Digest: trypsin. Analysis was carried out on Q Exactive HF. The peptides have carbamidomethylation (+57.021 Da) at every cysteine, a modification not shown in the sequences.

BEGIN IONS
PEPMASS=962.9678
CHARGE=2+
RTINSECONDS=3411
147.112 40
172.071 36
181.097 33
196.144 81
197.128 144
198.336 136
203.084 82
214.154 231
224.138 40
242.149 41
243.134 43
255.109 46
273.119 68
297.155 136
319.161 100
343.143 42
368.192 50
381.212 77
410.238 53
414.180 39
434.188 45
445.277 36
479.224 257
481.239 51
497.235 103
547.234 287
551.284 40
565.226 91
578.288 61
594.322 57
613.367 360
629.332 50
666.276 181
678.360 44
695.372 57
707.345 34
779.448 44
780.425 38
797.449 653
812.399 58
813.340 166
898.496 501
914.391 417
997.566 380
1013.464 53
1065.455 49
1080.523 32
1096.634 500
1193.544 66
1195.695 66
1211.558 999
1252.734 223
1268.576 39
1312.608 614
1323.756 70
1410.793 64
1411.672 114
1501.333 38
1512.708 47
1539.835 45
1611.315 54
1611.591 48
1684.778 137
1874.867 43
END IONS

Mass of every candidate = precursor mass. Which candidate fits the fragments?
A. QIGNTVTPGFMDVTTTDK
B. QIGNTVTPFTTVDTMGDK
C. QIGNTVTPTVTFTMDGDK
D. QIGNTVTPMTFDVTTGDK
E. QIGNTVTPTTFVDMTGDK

It is C, QIGNTVTPTVTFTMDGDK.

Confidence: secure, 99%
Peak annotations: 147.11 (y1+), 214.15 (a2+), 224.14 (b2-H2O+), 242.15 (b2+), 255.11 (int GNT-H2O), 273.12 (int GNT), 319.16 (y3+), 434.19 (y4+), 497.24 (b5-NH3+), 565.23 (y5+), 666.28 (y6+), 813.34 (y7+), 914.39 (y8+), 1013.46 (y9+), 1193.54 (y11-H2O+), 1211.56 (y11+), 1312.61 (y12+), 1411.67 (y13+), 1512.71 (y14+)
Another precursor seems to contribute: MAALESAGVVVTPSPAQIGK (2+, m/z 963.52): 203.08 (b2+), 445.28 (y4+), 613.37 (y6+), 797.45 (y8+), 898.50 (y9+), 997.57 (y10+), 1096.63 (y11+), 1195.70 (y12+), 1323.76 (y14+), 1410.79 (y15+), 1539.84 (y16+)